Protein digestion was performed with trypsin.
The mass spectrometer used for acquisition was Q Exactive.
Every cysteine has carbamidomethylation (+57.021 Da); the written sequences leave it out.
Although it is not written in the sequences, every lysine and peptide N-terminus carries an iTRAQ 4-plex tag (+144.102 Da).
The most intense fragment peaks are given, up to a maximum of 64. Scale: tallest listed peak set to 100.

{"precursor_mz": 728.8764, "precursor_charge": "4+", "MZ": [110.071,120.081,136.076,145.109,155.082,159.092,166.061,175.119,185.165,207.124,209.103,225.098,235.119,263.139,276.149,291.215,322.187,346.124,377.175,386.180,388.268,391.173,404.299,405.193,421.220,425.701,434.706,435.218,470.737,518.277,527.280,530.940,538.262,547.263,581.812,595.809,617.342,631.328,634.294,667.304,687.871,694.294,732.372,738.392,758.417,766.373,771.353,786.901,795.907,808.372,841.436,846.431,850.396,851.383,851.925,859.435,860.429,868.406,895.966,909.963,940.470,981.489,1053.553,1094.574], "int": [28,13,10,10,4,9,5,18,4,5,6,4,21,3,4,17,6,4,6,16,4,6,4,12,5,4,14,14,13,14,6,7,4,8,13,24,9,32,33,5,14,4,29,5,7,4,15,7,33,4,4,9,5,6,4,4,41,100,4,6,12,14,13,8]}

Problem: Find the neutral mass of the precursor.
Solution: With 1.00728 as the proton mass, (m/z − 1.00728) × 4 = 2911.476 Da.

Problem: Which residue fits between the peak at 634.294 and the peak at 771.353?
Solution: For a gap of 137.059, the match is histidine (H), with residue mass 137.059.

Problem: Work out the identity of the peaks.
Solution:
- y1 +R, 175.12
- y4 +GWE, 547.26
- y5 +S, 634.29
- y6 +H, 771.35
- y6^2, 386.18
- y7 +P, 868.41
- y7^2, 434.71
- y8 +I, 981.49
- y9 +I, 1094.57
- b1 +M, 276.15
- b2 +E, 405.19
- b3 +I, 518.28
- b4 +V, 617.34
- b5 +D, 732.37
- b6^2 +H, 435.22
- b7 +A, 940.47
- b7^2, 470.74
- b8 +L, 1053.55
- b8^2, 527.28
- b9^2 +H, 595.81
- b10^2 +A, 631.33
- b10^3, 421.22
- b11^2 +L, 687.87
- b12^2 +T, 738.39
- b13^2 +D, 795.91
- b13^3, 530.94
- b14^2 +E, 860.43
- b15^2 +V, 909.96
- y6-18^2, 377.18
- y7-18, 850.40
- y7-17, 851.38
- y7-18^2, 425.70
- b13-18^2, 786.90
- internal-PH-28, 207.12
- internal-HA, 209.10
- internal-HS, 225.10
- internal-PH, 235.12
- internal-HAL, 322.19
- internal-TDE, 346.12
- internal-PHSGWE, 694.29
- imm H, 110.07
- imm W, 159.09
- cleaved tag, 145.11

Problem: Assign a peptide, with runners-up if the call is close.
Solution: MEIVDHALHALTDEVIIPHSGWER
Confidence: high, 99%

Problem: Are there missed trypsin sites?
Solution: No site was missed.

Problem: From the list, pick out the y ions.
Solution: y1, y4, y5, y6, y7, y8 and y9.

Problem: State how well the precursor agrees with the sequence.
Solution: Calculated m/z 728.8766 implies an error of -0.3 ppm.

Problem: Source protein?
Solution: Catenin delta-1 (Ctnnd1, P30999), residues 487 to 510 (other genes whose proteins hold it: 2).